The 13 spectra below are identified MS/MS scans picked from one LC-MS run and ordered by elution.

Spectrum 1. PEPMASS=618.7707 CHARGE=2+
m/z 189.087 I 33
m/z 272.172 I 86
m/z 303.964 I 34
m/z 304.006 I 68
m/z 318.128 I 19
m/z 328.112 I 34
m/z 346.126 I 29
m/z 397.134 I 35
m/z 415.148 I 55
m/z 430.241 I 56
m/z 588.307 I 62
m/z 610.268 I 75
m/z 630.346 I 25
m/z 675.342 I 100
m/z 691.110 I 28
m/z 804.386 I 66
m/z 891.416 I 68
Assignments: 430.241: y4, 588.307: y6, 675.342: y7, 804.386: y8, 891.416: y9, 346.126: b3, 328.112: b3-H2O, 415.148: b4-H2O, 318.128: a3, 189.087: TS internal
Candidates:
  [Acetyl]-SDTSESGTGPTR - 90%

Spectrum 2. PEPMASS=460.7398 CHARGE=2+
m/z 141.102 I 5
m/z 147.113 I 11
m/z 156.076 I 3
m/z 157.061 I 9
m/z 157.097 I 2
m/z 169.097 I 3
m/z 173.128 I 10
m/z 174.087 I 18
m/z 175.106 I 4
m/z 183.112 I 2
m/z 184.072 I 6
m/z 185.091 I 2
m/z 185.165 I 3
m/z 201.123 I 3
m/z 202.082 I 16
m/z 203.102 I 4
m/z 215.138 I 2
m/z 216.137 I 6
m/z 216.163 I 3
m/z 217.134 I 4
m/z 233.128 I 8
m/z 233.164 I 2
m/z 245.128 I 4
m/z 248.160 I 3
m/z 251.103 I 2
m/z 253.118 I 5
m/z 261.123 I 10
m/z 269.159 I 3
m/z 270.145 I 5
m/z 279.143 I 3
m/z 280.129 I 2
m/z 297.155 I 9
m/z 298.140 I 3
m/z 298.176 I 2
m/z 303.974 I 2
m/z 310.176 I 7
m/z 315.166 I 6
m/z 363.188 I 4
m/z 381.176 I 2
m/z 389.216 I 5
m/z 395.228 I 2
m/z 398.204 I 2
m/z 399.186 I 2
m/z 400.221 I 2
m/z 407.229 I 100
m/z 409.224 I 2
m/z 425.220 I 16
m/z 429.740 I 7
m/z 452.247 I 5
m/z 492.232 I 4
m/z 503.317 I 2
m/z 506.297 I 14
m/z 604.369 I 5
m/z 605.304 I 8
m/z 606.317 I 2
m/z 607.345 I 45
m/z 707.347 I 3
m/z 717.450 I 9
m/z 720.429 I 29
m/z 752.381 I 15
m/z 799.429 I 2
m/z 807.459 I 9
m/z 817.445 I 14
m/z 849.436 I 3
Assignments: 147.113: y1, 363.188: y3, 492.232: y4, 752.381: y6, 849.436: y7, 425.220: y7²⁺, 169.097: b2, 141.102: a2
Candidates:
  APFLETDK - 90%
Likely co-fragmented peptide: NSITVPYK (2+, m/z 461.26): 202.082: b2, 310.176: y2, 315.166: b3, 407.229: y3, 506.297: y4, 607.345: y5, 720.429: y6, 807.459: y7

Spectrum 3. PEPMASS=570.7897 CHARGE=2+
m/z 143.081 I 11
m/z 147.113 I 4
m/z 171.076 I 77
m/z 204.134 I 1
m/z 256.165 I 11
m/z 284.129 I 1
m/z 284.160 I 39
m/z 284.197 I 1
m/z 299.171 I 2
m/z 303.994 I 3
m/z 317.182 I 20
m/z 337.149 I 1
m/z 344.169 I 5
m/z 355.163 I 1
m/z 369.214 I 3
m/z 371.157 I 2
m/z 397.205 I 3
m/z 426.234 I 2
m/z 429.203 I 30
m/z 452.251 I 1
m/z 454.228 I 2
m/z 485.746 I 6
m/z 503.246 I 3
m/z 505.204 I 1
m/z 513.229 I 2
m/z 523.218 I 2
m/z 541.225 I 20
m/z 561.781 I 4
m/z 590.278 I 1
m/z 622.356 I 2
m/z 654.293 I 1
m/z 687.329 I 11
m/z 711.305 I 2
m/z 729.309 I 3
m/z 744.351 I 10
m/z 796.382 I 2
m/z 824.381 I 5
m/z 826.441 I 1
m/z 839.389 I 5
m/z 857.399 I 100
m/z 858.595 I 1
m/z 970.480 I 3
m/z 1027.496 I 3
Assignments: 147.113: y1, 452.251: y4, 622.356: y6, 826.441: y8, 561.781: precursor-H2O²⁺
Candidates:
  QGEGFAVYAAK - 90%

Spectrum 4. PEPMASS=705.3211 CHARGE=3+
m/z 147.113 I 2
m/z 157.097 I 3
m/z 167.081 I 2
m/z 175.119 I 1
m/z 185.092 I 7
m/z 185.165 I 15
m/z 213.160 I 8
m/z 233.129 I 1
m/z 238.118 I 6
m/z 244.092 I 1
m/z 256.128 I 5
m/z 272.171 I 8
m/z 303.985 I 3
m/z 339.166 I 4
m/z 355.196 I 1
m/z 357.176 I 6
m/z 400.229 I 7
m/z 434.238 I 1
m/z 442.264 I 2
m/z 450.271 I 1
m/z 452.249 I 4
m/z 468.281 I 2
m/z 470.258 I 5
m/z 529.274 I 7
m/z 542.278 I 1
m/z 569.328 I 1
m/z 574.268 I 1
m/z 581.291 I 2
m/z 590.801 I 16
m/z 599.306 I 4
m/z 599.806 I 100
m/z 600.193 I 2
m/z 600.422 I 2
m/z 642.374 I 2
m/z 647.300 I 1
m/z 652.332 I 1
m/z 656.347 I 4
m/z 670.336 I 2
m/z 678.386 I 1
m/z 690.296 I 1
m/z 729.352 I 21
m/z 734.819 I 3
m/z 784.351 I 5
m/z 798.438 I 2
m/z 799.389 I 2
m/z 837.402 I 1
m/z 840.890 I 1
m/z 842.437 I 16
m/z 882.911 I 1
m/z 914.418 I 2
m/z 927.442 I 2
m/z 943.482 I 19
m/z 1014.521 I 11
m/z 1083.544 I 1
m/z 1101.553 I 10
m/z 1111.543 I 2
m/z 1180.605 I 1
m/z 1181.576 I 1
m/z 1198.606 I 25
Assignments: 147.113: y1, 837.402: y7, 734.819: y12²⁺, 784.351: y13²⁺, 840.890: y14²⁺, 914.418: y15²⁺
Candidates:
  ASQM[Oxidation]IVSYDEHDVNNTFK - 90%
Likely co-fragmented peptide: VLPSATLEAEQPR (2+, m/z 705.88): 175.119: y1, 213.160: b2, 272.171: y2, 400.229: y3, 468.281: b5, 529.274: y4, 569.328: b6, 729.352: y6, 842.437: y7, 943.482: y8, 1014.521: y9, 1101.553: y10, 1198.606: y11

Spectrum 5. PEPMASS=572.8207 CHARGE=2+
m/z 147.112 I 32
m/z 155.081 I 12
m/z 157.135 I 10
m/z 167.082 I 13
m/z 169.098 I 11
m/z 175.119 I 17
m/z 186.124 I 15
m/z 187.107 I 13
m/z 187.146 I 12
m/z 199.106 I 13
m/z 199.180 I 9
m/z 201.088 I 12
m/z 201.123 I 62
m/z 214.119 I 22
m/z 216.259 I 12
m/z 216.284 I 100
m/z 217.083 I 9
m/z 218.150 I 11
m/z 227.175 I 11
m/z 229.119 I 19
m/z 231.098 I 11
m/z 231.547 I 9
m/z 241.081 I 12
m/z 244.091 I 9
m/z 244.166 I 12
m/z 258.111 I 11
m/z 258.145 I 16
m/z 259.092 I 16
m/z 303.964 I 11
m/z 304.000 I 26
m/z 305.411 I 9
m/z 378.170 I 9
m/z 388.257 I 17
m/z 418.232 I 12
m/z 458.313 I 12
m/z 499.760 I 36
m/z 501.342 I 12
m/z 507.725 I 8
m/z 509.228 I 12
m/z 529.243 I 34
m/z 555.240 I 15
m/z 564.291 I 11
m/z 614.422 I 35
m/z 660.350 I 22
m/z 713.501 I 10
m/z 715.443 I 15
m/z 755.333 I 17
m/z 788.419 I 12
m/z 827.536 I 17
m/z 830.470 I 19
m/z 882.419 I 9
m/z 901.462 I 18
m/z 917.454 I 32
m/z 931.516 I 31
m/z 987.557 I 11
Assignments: 175.119: y1, 458.313: y4, 715.443: y7, 830.470: y8, 931.516: y9, 214.119: b2, 186.124: a2
Candidates:
  VNTDGSLVALR - 90%

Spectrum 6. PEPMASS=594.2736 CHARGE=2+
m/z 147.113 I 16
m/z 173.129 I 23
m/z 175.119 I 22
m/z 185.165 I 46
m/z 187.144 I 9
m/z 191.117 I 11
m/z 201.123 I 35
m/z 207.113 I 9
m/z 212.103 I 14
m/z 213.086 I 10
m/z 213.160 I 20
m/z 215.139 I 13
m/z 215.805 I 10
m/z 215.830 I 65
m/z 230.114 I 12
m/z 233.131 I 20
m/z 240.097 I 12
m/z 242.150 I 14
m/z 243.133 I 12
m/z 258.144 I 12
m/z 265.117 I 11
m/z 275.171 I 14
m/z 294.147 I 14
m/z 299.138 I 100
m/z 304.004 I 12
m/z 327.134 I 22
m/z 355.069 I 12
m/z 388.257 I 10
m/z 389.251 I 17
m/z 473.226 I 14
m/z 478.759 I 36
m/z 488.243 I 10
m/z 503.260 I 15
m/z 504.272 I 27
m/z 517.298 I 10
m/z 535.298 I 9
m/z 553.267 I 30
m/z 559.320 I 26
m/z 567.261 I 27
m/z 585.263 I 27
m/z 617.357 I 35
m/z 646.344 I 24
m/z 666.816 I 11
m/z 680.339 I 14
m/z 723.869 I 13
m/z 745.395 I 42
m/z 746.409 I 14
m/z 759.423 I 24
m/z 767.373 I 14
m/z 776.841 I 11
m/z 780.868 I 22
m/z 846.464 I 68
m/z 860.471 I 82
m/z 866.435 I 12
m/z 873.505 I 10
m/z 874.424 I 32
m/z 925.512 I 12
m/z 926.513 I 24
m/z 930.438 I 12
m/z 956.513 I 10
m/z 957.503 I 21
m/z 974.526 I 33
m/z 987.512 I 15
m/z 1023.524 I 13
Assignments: 147.113: y1, 294.147: y2, 567.261: y4, 680.339: y5, 767.373: y6, 930.438: y7, 503.260: y4-CH4SO, 866.435: y7-CH4SO, 240.097: b2-H2O, 230.114: a2, 585.263: precursor-H2O²⁺
Candidates:
  QEYSLSWM[Oxidation]K - 90%
Likely co-fragmented peptide: VLQTQLDTLR (2+, m/z 593.84): 175.119: y1, 213.160: b2, 389.251: y3, 617.357: y5, 846.464: y7, 974.526: y8

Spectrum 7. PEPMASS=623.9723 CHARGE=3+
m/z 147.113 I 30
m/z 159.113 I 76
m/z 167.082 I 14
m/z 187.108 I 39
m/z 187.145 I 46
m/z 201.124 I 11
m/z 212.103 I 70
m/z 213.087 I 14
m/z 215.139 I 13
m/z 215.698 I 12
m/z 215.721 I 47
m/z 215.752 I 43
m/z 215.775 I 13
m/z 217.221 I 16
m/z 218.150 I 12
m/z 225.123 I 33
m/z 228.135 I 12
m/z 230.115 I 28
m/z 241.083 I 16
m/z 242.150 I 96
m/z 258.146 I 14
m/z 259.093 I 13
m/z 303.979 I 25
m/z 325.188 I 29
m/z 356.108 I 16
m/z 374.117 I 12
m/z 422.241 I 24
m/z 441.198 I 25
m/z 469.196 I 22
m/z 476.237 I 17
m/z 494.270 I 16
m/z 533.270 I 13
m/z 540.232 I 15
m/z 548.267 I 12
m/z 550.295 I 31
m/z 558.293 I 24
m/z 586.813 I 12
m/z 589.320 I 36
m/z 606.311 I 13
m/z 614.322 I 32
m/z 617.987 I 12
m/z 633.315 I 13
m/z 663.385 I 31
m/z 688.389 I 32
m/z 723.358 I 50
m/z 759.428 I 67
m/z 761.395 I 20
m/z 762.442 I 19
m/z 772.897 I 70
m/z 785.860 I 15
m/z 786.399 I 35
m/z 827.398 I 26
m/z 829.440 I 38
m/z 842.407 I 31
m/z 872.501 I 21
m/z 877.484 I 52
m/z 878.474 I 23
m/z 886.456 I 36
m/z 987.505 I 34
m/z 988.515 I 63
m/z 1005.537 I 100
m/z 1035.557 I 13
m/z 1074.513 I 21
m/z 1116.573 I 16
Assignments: 147.113: y1, 218.150: y2, 548.267: y5, 1074.513: y10, 785.860: y14²⁺, 842.407: y15²⁺, 187.108: b2, 201.124: y2-NH3, 159.113: a2
Candidates:
  SVLPDHFSPENVNDTAK - 90%
Likely co-fragmented peptide: EEDIAVLAEEK (2+, m/z 623.31): 259.093: b2, 374.117: b3, 476.237: y4, 589.320: y5, 688.389: y6, 759.428: y7, 1116.573: y10

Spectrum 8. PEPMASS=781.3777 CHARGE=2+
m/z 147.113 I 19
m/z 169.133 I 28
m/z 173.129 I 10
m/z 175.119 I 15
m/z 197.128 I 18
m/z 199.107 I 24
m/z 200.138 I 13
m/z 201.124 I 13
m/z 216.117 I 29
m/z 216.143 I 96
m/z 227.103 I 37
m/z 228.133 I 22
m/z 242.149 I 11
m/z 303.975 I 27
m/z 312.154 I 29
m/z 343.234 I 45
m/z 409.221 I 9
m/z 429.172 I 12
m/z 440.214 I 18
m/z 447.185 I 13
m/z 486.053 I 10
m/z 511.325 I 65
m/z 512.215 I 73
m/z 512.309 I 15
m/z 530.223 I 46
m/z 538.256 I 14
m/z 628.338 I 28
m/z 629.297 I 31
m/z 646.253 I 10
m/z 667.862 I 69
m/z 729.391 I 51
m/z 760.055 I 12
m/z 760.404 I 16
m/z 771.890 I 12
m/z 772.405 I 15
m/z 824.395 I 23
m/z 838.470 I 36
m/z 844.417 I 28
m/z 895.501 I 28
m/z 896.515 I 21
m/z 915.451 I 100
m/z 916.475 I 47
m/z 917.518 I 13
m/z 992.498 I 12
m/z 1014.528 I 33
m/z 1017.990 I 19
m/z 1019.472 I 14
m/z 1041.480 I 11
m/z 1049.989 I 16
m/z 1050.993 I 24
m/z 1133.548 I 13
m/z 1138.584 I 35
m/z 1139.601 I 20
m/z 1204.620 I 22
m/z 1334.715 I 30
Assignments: 175.119: y1, 628.338: y5, 729.391: y6, 844.417: y7, 915.451: y8, 1014.528: y9, 447.185: b4, 429.172: b4-H2O, 530.223: b5-H2O, 629.297: b6-H2O
Candidates:
  [Gln->pyro-Glu]-QSFTTVADTPENLR - 99%

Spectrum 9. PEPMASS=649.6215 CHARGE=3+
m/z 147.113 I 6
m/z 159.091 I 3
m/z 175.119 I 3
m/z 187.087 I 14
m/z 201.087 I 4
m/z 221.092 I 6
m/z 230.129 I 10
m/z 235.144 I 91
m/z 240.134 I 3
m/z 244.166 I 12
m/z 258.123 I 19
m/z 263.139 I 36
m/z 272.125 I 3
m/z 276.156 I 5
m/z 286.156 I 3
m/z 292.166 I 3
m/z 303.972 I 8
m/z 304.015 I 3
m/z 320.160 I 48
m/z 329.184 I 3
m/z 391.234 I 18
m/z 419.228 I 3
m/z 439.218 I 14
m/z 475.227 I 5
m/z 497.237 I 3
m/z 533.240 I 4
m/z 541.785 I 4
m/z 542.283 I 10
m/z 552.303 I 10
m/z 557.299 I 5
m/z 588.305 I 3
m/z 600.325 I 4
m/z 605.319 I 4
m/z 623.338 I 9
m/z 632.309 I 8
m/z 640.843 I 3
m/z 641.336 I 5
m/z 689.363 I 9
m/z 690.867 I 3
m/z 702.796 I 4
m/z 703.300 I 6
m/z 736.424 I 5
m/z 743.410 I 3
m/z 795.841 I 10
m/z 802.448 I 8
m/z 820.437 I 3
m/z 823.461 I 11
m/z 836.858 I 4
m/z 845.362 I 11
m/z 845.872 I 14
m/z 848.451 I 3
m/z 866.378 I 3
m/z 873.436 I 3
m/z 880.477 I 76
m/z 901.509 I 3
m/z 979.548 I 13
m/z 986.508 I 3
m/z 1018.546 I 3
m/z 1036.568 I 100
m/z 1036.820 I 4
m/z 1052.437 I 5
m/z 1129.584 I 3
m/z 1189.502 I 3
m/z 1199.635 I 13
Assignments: 147.113: y1, 244.166: y2, 533.240: y4, 866.378: y7, 1052.437: y9, 1189.502: y10, 702.796: y12²⁺, 795.841: y13²⁺, 845.362: y14²⁺, 258.123: b2, 836.858: y14-NH3²⁺, 475.227: b8-NH3²⁺, 230.129: a2, 159.091: imm(W), 703.300: y12²⁺+i
Candidates:
  AWVWNTHADFADEC[Carbamidomethyl]PK - 90%

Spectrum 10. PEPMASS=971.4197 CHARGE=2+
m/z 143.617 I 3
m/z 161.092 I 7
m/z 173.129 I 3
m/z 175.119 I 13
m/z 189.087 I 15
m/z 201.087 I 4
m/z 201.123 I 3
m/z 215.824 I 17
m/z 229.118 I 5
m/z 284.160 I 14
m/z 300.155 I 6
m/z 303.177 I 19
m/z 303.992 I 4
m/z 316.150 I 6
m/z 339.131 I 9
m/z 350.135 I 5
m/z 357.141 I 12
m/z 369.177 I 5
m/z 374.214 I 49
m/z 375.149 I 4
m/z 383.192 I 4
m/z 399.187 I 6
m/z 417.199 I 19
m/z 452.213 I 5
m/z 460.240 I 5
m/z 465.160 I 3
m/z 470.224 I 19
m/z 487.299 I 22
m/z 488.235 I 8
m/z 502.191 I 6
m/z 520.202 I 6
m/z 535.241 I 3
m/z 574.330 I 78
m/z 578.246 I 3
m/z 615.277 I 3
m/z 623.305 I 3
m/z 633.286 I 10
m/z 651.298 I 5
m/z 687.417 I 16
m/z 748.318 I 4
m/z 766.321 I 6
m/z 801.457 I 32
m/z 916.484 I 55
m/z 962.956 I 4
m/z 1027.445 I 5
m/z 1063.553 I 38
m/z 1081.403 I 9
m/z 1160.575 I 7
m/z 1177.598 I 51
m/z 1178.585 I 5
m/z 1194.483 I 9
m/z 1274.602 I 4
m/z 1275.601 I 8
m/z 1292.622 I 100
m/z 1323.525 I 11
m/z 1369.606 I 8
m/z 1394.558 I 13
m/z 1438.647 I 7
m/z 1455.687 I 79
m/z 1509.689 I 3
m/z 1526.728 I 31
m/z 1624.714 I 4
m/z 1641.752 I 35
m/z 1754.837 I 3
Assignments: 1081.403: y8, 1194.483: y9, 1323.525: y10, 1394.558: y11, 201.087: b2
Candidates:
  EAFSLAELC[Carbamidomethyl]EEEEEEK - 90%
Likely co-fragmented peptide: TSIDAYDNFDNISLAQR (2+, m/z 971.96): 175.119: y1, 189.087: b2, 303.177: y2, 374.214: y3, 417.199: b4, 487.299: y4, 488.235: b5, 574.330: y5, 651.298: b6, 687.417: y6, 766.321: b7, 801.457: y7, 916.484: y8, 1063.553: y9, 1177.598: y10, 1292.622: y11, 1455.687: y12, 1526.728: y13, 1641.752: y14, 1754.837: y15

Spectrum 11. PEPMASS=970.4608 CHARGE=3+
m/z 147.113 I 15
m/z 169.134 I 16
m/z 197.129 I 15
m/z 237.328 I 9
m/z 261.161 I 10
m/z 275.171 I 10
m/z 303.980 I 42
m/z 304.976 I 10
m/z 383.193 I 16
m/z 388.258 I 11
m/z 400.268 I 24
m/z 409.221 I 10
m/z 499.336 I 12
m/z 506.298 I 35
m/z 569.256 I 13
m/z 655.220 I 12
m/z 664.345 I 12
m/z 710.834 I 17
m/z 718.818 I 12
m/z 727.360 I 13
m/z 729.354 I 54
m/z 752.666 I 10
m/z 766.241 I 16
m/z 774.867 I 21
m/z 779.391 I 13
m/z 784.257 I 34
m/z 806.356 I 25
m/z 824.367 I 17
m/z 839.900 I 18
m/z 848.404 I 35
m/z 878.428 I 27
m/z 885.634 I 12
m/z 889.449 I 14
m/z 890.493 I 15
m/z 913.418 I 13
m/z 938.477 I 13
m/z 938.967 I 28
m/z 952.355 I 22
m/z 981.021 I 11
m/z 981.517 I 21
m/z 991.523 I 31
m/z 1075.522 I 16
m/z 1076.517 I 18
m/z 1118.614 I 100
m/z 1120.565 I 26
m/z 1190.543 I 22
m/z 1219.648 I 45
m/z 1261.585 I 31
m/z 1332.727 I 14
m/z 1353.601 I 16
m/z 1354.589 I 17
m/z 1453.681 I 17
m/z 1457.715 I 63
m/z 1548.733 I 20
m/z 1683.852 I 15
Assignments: 147.113: y1, 275.171: y2, 388.258: y3, 889.449: y7, 1075.522: y9, 1190.543: y10, 1261.585: y11, 1457.715: y13, 729.354: y13²⁺, 727.360: b6, 913.418: b8, 1353.601: b11, 383.193: PVAD internal, 569.256: PVADAD internal, 1076.517: y9+i
Candidates:
  LLNQEEGEYYNVPVADADNC[Carbamidomethyl]NLLQK - 90%

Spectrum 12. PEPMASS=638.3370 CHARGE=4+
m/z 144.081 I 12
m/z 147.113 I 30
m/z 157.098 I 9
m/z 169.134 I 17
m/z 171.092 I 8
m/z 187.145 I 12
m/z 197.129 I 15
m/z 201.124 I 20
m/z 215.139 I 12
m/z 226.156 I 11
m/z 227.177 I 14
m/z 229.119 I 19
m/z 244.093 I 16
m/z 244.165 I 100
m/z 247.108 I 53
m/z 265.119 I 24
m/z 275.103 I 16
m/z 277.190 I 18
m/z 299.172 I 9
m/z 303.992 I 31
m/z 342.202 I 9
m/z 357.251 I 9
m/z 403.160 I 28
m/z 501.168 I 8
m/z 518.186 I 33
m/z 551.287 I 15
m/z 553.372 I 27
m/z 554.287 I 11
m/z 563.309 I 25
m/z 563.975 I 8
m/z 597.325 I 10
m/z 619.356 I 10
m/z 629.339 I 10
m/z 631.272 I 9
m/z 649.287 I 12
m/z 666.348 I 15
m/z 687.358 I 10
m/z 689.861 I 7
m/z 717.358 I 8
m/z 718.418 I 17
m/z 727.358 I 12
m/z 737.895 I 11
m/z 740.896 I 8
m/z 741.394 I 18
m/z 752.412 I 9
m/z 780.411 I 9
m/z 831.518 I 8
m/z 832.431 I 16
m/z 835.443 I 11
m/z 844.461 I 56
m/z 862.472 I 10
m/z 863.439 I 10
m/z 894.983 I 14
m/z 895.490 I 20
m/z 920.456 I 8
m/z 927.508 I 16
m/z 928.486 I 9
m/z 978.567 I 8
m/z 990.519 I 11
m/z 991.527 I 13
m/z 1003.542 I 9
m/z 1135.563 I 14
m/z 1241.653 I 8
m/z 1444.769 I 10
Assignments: 147.113: y1, 244.165: y2, 357.251: y3, 553.372: y5, 277.190: y5²⁺, 1003.542: y9, 1241.653: y11, 689.861: y12²⁺, 844.461: y15²⁺, 563.309: y15³⁺, 894.983: y16²⁺, 649.287: b5, 226.156: y2-H2O, 737.895: y13-NH3²⁺, 835.443: y15-H2O²⁺, 275.103: b2-H2O, 403.160: b3-H2O, 518.186: b4-H2O, 631.272: b5-H2O, 265.119: a2, 169.134: PV-CO internal, 187.145: LT-CO internal, 197.129: PV internal, 201.124: DL-CO internal, 215.139: LT internal, 227.177: LL internal, 229.119: DL internal, 244.093: QD internal, 342.202: DLL internal, 895.490: y16²⁺+i
Candidates:
  EYQDLLTPVLHHTTEGYPVIPK - 90%

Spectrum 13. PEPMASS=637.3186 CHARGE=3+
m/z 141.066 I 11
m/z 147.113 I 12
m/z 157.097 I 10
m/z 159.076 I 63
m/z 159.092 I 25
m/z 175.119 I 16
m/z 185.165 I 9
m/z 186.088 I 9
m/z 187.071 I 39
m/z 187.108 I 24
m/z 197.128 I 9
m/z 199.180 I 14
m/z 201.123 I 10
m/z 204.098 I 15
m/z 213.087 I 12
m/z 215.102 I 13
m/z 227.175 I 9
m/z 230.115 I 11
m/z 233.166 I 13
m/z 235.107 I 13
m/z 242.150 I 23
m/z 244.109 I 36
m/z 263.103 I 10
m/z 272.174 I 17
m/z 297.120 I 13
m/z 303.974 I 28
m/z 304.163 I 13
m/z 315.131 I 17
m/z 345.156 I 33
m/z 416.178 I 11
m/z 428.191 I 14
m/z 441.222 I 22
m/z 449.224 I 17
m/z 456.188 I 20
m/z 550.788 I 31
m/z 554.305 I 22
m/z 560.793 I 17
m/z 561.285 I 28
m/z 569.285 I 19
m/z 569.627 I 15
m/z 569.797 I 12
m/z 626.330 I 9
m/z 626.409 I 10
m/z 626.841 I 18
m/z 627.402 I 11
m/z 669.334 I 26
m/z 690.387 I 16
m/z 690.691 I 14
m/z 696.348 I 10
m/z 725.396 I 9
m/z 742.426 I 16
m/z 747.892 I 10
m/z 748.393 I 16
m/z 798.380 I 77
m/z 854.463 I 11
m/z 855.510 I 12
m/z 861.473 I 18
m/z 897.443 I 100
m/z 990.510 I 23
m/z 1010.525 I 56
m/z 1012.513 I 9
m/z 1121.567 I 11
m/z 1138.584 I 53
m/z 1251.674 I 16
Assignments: 175.119: y1, 304.163: y2, 441.222: y3, 554.305: y4, 669.334: y5, 798.380: y6, 897.443: y7, 449.224: y7²⁺, 1010.525: y8, 1138.584: y9, 569.797: y9²⁺, 1251.674: y10, 626.330: y10²⁺, 747.892: y12²⁺, 187.071: b2, 315.131: b3, 416.178: b4, 1121.567: y9-NH3, 560.793: y9-H2O²⁺, 561.285: y9-NH3²⁺, 297.120: b3-H2O, 159.076: a2, 230.115: QT internal, 242.150: IQ internal, 244.109: GW internal, 345.156: TGW internal, 159.092: imm(W), 748.393: y12²⁺+i
Candidates:
  DAQTGWIQIVEDLHER - 99%

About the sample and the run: Organism: Bos taurus. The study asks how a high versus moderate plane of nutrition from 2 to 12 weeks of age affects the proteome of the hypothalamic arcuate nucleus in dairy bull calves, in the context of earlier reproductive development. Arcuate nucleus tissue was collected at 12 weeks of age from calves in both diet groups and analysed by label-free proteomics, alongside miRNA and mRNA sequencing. Conditions of this sample: material: hypothalamic arcuate nucleus. The proteins were cleaved with trypsin. Run on Q Exactive HF, fragmented with HCD.